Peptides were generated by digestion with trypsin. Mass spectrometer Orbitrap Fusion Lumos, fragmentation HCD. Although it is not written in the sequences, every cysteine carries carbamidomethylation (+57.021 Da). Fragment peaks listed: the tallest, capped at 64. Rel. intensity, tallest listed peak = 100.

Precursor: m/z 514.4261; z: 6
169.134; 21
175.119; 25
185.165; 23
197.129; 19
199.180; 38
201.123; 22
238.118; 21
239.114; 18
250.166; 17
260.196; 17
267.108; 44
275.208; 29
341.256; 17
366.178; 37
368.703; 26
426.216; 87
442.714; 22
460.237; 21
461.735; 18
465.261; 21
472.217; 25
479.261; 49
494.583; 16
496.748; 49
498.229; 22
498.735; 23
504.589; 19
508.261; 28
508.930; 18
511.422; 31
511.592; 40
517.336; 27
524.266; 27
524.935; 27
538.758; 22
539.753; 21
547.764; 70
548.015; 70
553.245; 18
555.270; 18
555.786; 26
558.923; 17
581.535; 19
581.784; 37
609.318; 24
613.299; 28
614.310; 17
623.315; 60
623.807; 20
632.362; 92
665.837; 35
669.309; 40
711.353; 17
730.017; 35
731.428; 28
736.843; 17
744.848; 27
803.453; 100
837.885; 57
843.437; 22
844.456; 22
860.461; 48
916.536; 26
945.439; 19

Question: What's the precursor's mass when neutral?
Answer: The calculation (m/z − 1.00728) × 6 returns 3080.513 Da.

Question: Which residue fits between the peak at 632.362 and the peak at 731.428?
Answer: The spacing comes out at 99.066. That corresponds to valine (V), residue mass 99.068.

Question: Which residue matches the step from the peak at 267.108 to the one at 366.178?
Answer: The match is valine (V): gap 99.070, residue mass 99.068.

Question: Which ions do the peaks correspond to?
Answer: 275.208 [y2 +KK]; 517.336 [y4 +EI]; 632.362 [y5 +D]; 731.428 [y6 +V]; 555.786 [y9(2+) +TDY]; 504.589 [y12(3+) +YHT]; 267.108 [b2 +HE]; 366.178 [b3 +V]; 479.261 [b4 +L]; 368.703 [b6(2+) +KE]; 426.216 [b7(2+) +N(deam)]; 623.315 [b11(2+)]; 524.266 [b14(3+) +PID]; 730.017 [b19(3+)]; 250.166 [y4-H2O(2+)]; 496.748 [y8-NH3(2+)]; 665.837 [y11-H2O(2+)]; 614.310 [b11-H2O(2+)]; 239.114 [a2]; 511.422 [parent-H2O(6+)]; 511.592 [parent-NH3(6+)]; 341.256 [internal VLK]

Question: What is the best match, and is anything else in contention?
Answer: HEVLKEN(deam)GVTHPIDYHTTDYVDEIKK
Conf.: probable, 95%
Could also be: none close

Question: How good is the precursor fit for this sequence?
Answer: Taking 514.4255 as the calculated m/z, the error equals +1.2 ppm.

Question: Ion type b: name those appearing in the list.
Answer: b2, b3, b4, b6, b7, b11, b14 and b19.

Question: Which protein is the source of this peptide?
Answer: Synaptic vesicle membrane protein VAT-1 homolog (Vat1, Q62465), residues 239 to 264.